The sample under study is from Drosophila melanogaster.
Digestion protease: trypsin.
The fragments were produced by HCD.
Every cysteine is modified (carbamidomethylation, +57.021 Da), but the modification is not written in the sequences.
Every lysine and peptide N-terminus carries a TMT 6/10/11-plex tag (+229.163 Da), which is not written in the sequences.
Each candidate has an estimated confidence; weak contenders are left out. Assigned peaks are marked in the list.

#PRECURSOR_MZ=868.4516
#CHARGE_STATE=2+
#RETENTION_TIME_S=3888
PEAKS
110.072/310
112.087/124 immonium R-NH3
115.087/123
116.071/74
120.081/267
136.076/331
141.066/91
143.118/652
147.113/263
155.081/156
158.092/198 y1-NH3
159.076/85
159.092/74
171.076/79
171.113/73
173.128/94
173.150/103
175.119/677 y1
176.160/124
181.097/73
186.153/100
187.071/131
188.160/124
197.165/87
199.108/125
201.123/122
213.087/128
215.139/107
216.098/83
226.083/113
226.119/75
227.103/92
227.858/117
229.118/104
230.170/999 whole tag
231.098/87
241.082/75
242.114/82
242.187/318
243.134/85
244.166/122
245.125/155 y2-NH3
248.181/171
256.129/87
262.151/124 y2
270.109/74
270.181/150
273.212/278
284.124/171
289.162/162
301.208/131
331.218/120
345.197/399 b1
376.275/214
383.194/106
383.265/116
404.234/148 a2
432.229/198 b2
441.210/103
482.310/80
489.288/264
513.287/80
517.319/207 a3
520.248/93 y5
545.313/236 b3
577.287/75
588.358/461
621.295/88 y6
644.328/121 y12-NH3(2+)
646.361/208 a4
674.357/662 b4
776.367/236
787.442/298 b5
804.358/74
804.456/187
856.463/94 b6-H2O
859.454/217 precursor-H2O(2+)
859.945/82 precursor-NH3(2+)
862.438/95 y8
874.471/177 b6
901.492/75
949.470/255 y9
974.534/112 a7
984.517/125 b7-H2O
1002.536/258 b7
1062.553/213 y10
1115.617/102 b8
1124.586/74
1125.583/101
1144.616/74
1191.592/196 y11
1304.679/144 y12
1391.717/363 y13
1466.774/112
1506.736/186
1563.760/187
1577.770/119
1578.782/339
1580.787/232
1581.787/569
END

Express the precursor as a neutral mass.
Evaluating 2 × (m/z − 1.00728) gives 1734.889 Da.

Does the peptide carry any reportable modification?
No, none.

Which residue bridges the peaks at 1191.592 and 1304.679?
Gap 113.087: leucine or isoleucine (L/I), residue mass 113.084.

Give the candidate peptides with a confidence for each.
DSLELSQLTSGNSR (99%)

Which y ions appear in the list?
y1, y2, y5, y6, y8, y9, y10, y11, y12 and y13.